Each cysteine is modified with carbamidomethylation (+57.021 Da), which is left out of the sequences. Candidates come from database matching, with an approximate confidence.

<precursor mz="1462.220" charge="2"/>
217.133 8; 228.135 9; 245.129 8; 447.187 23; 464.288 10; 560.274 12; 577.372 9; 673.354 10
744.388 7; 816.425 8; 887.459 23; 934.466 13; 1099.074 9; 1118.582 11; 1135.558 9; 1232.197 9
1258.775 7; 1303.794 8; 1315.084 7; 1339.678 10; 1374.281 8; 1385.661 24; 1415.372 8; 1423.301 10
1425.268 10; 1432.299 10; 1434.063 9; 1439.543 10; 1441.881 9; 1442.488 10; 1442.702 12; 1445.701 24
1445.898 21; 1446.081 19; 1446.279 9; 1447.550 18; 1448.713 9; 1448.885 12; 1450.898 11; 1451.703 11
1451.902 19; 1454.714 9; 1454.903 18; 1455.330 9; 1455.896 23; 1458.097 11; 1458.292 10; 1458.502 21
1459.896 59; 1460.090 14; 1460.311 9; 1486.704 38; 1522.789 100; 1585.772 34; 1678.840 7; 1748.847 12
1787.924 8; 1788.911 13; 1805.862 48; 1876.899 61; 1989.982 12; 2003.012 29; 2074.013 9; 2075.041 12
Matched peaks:
ion	m/z
y17	1876.90
y16	1805.86
y13	1486.70
y14	1585.77
y12	1385.66
internal-PFSD	447.19
b8	934.47
y18	1989.98
y15	1748.85
internal-PFSDL	560.27
b10	1118.58
internal-PFSDLI	673.35
y4	464.29
b2	228.14
y10	1135.56
y5	577.37
Peptide: INFPFSDLIAGYVTSYDQEADIFGLK (prob. 0.90)
Modified residues: none
Elemental formula: C137H199N29O42
Calculated mass: 2922.4327 Da
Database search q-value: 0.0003
Neutral mass: 2922.425 Da
Order taken from the database: I1-N2, F3-L8, S15-Y16, D17-D21, F23-K26

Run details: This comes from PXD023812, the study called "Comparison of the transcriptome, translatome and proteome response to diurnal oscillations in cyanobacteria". The sample under study is from Synechocystis sp. PCC 6803 substr. GT-I. Protease for the digest: trypsin. The instrument was Q Exactive HF, and the fragmentation method was HCD.